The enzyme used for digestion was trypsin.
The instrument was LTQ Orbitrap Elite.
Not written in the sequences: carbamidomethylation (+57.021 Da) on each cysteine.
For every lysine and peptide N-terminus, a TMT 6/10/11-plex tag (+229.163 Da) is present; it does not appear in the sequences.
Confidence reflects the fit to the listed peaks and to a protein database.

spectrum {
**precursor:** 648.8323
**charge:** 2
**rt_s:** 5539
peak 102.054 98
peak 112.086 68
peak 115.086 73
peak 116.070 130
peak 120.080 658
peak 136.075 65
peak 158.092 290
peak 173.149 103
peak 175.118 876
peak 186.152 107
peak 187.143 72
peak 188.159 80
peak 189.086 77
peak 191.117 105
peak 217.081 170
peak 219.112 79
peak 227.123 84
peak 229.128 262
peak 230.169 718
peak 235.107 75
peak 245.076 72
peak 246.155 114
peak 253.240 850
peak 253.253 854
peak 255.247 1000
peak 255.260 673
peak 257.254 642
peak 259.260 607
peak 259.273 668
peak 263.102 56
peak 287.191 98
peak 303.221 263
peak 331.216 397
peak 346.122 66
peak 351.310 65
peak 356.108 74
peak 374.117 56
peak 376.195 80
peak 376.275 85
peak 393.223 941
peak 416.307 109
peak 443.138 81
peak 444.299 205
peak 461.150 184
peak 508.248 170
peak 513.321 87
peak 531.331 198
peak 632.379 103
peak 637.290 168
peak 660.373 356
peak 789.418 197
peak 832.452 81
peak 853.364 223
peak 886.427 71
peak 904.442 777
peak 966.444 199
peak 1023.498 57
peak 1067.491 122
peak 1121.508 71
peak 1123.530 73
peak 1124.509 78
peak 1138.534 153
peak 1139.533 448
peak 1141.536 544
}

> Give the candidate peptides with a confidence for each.
1. TISEEDFAR - 0.99

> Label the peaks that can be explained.
102.054: imm. E, 112.086: imm. R-NH3, 120.080: imm. F, 158.092: y1-NH3, 175.118: y1, 229.128: y2-NH3, 230.169: cleaved tag, 246.155: y2, 303.221: a1, 331.216: b1, 346.122: internal-SEE, 356.108: internal-EED-H2O, 374.117: internal-EED, 376.195: y3-NH3, 393.223: y3, 416.307: a2, 444.299: b2, 461.150: internal-SEED, 508.248: y4, 513.321: b3-H2O, 531.331: b3, 632.379: a4, 637.290: y5, 660.373: b4, 789.418: b5, 853.364: y7, 886.427: b6-H2O, 904.442: b6, 966.444: y8

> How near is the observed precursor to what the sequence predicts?
m/z calculated: 648.8353. Resulting error: -4.6 ppm.

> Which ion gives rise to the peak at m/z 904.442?
The m/z 904.442 peak is b6, meaning the first 6 residues (TISEED), charge 1+.

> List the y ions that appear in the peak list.
y1, y2, y3, y4, y5, y7 and y8.

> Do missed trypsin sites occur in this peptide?
Missed sites: 0.